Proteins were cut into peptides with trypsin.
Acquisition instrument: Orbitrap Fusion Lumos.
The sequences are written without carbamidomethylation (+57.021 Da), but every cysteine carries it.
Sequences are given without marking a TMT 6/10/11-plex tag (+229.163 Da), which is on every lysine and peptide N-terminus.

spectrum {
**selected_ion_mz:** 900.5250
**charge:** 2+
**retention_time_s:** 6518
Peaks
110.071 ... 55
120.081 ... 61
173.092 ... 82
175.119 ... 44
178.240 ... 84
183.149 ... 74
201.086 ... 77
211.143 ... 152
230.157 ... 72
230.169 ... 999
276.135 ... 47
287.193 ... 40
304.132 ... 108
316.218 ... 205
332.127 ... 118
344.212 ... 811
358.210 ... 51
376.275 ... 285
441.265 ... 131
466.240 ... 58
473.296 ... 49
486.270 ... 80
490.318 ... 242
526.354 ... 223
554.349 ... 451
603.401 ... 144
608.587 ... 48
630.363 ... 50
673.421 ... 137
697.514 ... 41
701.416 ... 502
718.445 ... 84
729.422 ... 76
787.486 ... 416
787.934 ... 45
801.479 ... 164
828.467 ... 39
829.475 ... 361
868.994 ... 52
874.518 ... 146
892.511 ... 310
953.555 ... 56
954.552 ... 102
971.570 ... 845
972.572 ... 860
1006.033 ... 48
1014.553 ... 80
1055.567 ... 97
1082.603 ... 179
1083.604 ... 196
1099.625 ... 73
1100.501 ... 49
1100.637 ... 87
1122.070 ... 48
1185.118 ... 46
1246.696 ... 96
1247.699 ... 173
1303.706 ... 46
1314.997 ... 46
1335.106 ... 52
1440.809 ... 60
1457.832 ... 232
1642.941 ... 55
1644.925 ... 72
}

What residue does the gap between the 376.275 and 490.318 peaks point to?
The residue mass of asparagine (N) is 114.043, which matches the gap of 114.043.

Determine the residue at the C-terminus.
Lysine, symbol K.

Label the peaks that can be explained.
y1 +K = 376.275 | y2 +N = 490.318 | y3 +L = 603.401 | y5 +PS = 787.486 | y6 +S = 874.518 | y7 +P = 971.570 | y8 +Q = 1099.625 | y9 +F = 1246.696 | b1 +N = 344.212 | b2 +P = 441.265 | b3 +L = 554.349 | b4 +F = 701.416 | b5 +Q = 829.475 | y2-NH3 = 473.296 | y7-H2O = 953.555 | y7-NH3 = 954.552 | y8-NH3 = 1082.603 | a1 = 316.218 | a3 = 526.354 | a4 = 673.421 | a5 = 801.479 | internal PL-CO = 183.149 | internal PL = 211.143 | internal FQ = 276.135 | internal PLF = 358.210 | internal PLFQ = 486.270 | F immonium = 120.081 | tag ion = 230.169 | y7 isotope = 972.572 | y8-NH3 isotope = 1083.604 | y8 isotope = 1100.637

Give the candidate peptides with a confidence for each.
NPLFQPSPSLNK
Conf.: firm

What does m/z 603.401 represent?
Ion: y3. m/z: 603.401. Corresponds to the last 3 residues (LNK), charge 1+.

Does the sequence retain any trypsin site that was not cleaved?
Missed sites: 0.

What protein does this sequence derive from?
3-hydroxyacyl-CoA dehydrogenase (HADH, A0ABI7YAW0), residues 290 to 301.

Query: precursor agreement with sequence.
Theory gives m/z 900.5246; the error is then +0.4 ppm.